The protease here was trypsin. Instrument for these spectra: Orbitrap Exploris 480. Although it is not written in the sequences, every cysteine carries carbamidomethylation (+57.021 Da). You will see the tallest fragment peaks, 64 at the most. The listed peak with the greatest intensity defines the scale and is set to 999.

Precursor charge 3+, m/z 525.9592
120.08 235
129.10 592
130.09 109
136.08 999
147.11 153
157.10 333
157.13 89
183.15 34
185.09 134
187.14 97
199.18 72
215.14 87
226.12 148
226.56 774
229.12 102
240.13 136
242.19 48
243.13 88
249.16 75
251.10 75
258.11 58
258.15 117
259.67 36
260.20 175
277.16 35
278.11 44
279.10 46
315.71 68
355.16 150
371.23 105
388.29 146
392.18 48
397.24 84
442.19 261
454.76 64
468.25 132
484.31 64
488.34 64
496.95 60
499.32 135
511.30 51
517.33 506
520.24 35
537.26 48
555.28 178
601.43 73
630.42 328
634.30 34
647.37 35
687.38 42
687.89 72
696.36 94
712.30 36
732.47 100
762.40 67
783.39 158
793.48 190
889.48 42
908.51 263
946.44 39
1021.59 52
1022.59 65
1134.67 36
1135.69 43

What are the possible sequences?
SPQELLDYIEKLK
Estimated confidence: almost certain, 99%

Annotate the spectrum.
129.10 (y1-H2O) | 130.09 (y1-NH3) | 136.08 (imm(Y)) | 147.11 (y1) | 157.10 (a2) | 185.09 (b2) | 215.14 (internal EL-CO) | 226.12 (internal PQ) | 229.12 (internal LD) | 240.13 (internal EK-H2O) | 242.19 (y2-H2O) | 243.13 (internal EL) | 249.16 (internal YI-CO) | 251.10 (internal DY-CO) | 258.15 (internal EK) | 260.20 (y2) | 277.16 (internal YI) | 279.10 (internal DY) | 315.71 (y5^2) | 355.16 (internal PQE) | 371.23 (internal IEK) | 388.29 (y3) | 392.18 (internal LDY) | 397.24 (y6^2) | 442.19 (b4) | 454.76 (y7^2) | 468.25 (internal PQEL) | 484.31 (internal IEKL) | 496.95 (y12^3) | 499.32 (y4-H2O) | 511.30 (y8^2) | 517.33 (y4) | 537.26 (b5-H2O) | 555.28 (b5) | 630.42 (y5) | 783.39 (b7) | 793.48 (y6) | 908.51 (y7) | 1021.59 (y8) | 1022.59 (y8 iso1) | 1134.67 (y9) | 1135.69 (y9 iso1)